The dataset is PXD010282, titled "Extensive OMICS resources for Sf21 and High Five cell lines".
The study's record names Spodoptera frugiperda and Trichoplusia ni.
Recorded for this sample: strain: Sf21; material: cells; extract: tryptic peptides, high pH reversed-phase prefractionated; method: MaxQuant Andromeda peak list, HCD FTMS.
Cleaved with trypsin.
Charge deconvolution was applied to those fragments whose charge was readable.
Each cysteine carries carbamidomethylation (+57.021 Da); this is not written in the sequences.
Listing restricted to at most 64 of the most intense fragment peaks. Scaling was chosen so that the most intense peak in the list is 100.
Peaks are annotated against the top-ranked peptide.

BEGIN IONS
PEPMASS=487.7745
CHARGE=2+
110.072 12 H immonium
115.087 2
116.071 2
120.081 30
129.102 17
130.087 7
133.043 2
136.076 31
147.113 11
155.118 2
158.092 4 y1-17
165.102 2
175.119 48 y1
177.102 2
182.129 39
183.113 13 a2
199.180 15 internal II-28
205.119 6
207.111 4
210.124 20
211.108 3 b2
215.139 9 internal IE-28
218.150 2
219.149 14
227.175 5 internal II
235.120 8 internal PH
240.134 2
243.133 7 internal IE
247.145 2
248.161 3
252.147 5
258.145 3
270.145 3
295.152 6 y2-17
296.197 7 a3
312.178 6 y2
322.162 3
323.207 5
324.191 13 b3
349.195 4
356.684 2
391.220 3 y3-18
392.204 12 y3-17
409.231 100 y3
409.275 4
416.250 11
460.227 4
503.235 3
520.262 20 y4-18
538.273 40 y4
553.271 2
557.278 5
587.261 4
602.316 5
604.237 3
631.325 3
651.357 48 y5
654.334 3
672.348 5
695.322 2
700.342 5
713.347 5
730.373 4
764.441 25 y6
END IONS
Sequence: (pyro)-QVIIEPHR (confident)
Calculated monoisotopic mass: 973.5345 Da | Matched intensity: 58% | Backbone bonds with an ion: 6 of 7